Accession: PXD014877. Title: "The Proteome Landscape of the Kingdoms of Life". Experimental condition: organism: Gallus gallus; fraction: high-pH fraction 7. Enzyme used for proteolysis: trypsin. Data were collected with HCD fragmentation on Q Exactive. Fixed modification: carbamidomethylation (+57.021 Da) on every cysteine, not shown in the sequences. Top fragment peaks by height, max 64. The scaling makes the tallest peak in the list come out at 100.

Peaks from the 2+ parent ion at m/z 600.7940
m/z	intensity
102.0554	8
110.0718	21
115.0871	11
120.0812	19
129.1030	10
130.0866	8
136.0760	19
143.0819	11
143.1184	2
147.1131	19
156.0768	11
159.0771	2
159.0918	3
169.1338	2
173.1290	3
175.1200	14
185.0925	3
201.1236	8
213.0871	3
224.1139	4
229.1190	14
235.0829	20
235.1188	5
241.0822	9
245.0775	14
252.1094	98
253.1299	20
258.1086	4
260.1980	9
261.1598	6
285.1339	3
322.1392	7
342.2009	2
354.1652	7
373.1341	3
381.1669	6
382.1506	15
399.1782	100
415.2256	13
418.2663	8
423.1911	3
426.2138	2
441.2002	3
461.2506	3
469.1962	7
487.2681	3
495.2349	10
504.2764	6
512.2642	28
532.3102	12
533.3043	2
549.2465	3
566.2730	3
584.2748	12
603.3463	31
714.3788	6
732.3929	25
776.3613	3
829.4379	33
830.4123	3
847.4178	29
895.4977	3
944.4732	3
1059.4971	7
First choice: (-17.03)-QELDEANGTIK (90%)
Modified residues: cyclisation to pyroglutamate on the N-terminus | Formula: C50H81N13O21 | Precursor error: +5.4 ppm | Explained intensity: 25% | Order not shown by the fragments: Q1-E2, G8-T9
Annotation: 102.0554 = immonium E | 129.1030 = y1-18 | 130.0866 = y1-17 | 147.1131 = y1 | 213.0871 = a2 | 241.0822 = b2 | 260.1980 = y2 | 354.1652 = b3 | 418.2663 = y4 | 441.2002 = a4 | 469.1962 = b4 | 532.3102 = y5 | 603.3463 = y6 | 714.3788 = y7-18 | 732.3929 = y7 | 847.4178 = y8